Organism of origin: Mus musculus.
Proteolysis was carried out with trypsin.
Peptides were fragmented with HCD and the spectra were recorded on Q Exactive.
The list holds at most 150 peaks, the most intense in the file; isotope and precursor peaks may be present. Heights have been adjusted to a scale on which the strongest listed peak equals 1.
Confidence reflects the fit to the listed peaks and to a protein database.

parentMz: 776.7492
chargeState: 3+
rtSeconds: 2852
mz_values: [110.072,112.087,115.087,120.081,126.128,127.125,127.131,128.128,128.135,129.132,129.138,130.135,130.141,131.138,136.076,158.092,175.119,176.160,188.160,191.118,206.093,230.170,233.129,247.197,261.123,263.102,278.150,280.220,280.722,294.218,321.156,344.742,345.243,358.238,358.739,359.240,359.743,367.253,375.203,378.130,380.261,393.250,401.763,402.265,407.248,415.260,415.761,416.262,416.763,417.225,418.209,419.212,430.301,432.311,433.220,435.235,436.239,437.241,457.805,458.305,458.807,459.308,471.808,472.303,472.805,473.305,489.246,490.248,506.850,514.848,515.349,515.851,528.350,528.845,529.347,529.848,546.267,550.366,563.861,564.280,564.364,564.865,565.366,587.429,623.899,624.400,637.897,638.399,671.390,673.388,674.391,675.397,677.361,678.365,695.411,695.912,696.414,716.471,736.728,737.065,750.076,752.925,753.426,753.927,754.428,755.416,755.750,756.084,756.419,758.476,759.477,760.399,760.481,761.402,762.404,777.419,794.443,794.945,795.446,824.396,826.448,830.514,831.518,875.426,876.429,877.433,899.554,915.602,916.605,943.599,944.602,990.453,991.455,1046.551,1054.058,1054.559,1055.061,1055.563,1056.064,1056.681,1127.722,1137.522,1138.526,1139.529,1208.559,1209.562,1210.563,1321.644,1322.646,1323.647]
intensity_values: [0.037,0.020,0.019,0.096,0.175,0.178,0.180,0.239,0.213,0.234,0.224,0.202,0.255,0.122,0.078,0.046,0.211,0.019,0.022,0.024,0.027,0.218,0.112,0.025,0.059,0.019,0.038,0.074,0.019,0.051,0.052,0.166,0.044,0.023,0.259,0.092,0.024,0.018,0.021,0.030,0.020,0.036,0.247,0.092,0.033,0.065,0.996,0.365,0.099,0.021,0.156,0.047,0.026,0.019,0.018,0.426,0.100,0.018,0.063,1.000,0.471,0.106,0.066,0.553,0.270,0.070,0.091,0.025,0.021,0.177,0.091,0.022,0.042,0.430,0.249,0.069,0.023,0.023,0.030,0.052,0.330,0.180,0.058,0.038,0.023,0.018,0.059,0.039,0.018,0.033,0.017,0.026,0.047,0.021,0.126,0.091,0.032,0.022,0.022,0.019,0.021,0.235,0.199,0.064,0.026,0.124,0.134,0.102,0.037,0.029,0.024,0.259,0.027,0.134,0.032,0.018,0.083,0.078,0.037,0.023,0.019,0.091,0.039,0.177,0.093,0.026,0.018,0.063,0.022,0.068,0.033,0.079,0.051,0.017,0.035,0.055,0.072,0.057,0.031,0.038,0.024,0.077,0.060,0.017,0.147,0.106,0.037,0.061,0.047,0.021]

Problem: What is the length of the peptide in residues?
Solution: 15 residues in total.

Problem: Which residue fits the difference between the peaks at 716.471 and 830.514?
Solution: A gap of 114.043 fits asparagine (N), residue mass 114.043.

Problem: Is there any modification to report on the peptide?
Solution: Yes, it bears a TMT 6/10/11-plex tag on the N-terminus, a TMT 6/10/11-plex tag on K1 and oxidation on M10.

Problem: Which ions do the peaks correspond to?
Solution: [(112.087, "R-NH3 immonium"), (120.081, "F immonium"), (126.128, "reporter"), (127.125, "reporter"), (127.131, "reporter"), (128.128, "reporter"), (128.135, "reporter"), (129.132, "reporter"), (129.138, "reporter"), (130.135, "reporter"), (130.141, "reporter"), (131.138, "reporter"), (136.076, "Y immonium"), (158.092, "y1-NH3"), (175.119, "y1"), (230.170, "intact tag"), (233.129, "internal-PY-CO"), (261.123, "internal-PY"), (263.102, "internal-FD"), (294.218, "b1^2+"), (321.156, "y2-NH3"), (358.739, "b2^2+"), (359.240, "b2^2+ isotope"), (359.743, "b2^2+ 2nd isotope"), (378.130, "internal-FDD"), (407.248, "b3-NH3^2+"), (415.761, "b3^2+"), (416.262, "b3^2+ isotope"), (416.763, "b3^2+ 2nd isotope"), (417.225, "y3-H2O"), (418.209, "y3-NH3"), (419.212, "y3-NH3 isotope"), (435.235, "y3"), (436.239, "y3 isotope"), (437.241, "y3 2nd isotope"), (472.303, "b4^2+"), (472.805, "b4^2+ isotope"), (473.305, "b4^2+ 2nd isotope"), (528.845, "b5^2+"), (529.347, "b5^2+ isotope"), (529.848, "b5^2+ 2nd isotope"), (546.267, "y4-H2O"), (564.280, "y4"), (564.364, "b6^2+"), (564.865, "b6^2+ isotope"), (565.366, "b6^2+ 2nd isotope"), (587.429, "b1"), (637.897, "b7^2+"), (638.399, "b7^2+ isotope"), (677.361, "y5"), (678.365, "y5 isotope"), (695.411, "b8^2+"), (695.912, "b8^2+ isotope"), (696.414, "b8^2+ 2nd isotope"), (716.471, "b2"), (752.925, "b9^2+"), (753.426, "b9^2+ isotope"), (753.927, "b9^2+ 2nd isotope"), (754.428, "b9^2+ 3rd isotope"), (755.416, "precursor-CH4SO^3+"), (755.750, "precursor-CH4SO^3+ isotope"), (756.084, "precursor-CH4SO^3+ 2nd isotope"), (756.419, "precursor-CH4SO^3+ 3rd isotope"), (760.399, "y6-CH4SO"), (761.402, "y6-CH4SO isotope"), (762.404, "y6-CH4SO 2nd isotope"), (824.396, "y6"), (826.448, "b10^2+"), (830.514, "b3"), (831.518, "b3 isotope"), (875.426, "y7-CH4SO"), (876.429, "y7-CH4SO isotope"), (877.433, "y7-CH4SO 2nd isotope"), (915.602, "a4"), (916.605, "a4 isotope"), (943.599, "b4"), (944.602, "b4 isotope"), (990.453, "y8-CH4SO"), (991.455, "y8-CH4SO isotope"), (1056.681, "b5"), (1127.722, "b6"), (1137.522, "y9-CH4SO"), (1138.526, "y9-CH4SO isotope"), (1139.529, "y9-CH4SO 2nd isotope"), (1208.559, "y10-CH4SO"), (1209.562, "y10-CH4SO isotope"), (1210.563, "y10-CH4SO 2nd isotope"), (1321.644, "y11-CH4SO"), (1322.646, "y11-CH4SO isotope"), (1323.647, "y11-CH4SO 2nd isotope")]

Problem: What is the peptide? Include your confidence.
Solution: [TMT6plex]-K[TMT6plex]ENIIAFDDM[Oxidation]IEPYR - 99%

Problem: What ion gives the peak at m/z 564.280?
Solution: It is y4 at m/z 564.280: the last 4 residues (EPYR), charge 1+.

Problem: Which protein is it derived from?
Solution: Solute carrier family 12 member 2 (Slc12a2, P55012), residues 1091 to 1105.

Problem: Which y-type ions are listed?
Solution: y1, y3, y4, y5 and y6.

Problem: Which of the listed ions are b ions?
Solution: b1, b2, b3, b4, b5, b6, b7, b8, b9 and b10.